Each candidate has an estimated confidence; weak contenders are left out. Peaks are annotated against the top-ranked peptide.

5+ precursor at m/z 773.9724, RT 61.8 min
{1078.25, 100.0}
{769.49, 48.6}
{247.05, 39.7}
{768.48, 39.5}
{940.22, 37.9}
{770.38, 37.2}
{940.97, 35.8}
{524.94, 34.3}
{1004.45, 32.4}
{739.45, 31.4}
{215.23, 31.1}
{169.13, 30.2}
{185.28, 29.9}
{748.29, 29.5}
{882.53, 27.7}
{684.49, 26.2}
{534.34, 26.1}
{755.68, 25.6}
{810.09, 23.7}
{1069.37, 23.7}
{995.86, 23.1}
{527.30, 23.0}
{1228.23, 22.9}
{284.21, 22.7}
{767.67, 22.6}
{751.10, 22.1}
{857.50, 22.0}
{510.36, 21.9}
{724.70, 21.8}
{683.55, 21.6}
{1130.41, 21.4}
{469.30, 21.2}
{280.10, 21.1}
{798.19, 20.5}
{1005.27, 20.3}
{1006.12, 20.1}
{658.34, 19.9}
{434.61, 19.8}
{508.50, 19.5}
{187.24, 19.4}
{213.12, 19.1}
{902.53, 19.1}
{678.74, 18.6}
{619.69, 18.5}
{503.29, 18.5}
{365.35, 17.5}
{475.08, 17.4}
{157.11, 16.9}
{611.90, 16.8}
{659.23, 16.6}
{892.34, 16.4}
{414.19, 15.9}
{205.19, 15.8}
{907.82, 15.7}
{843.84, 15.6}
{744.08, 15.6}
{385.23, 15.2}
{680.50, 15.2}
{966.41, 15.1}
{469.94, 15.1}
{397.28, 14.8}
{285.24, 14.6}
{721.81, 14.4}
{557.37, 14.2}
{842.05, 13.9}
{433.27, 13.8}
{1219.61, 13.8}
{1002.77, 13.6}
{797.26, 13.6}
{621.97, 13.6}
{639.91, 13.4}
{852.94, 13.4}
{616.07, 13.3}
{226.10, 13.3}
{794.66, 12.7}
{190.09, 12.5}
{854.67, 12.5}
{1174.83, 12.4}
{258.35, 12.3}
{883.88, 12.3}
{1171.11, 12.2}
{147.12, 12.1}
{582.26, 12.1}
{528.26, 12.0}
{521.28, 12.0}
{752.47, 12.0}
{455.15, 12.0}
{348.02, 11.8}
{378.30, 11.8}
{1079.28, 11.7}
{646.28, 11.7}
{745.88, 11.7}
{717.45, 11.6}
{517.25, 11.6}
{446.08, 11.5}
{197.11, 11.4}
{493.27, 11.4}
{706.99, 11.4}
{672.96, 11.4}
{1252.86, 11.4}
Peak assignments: {"147.12": "y1+", "521.28": "y5+", "658.34": "y6+", "1130.41": "y11+", "940.22": "y18++", "1004.45": "y19++", "1078.25": "y20++", "1228.23": "y23++", "213.12": "b2+", "455.15": "b4+", "769.49": "b7+", "385.23": "b7++", "503.29": "y5-H2O+"}
Best hit: VINKADQPVTLTMDGQFEN(+0.98)GLVQHVDGDQGHSASEK (0.90)
Chemical formula: C163H257N47O60S
Calculated mass: 3864.8225 Da
Observed mass: 3864.826 Da

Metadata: The biological material was derived from Methylorubrum extorquens PA1. Sample conditions: strain: PA1; material: bacterial cells; setting: in planta (Arabidopsis thaliana phyllosphere). Proteins were cut into peptides with trypsin. Precursors were fragmented using HCD; instrument: Orbitrap Fusion. The fragment scans are low resolution (about ±0.5 m/z).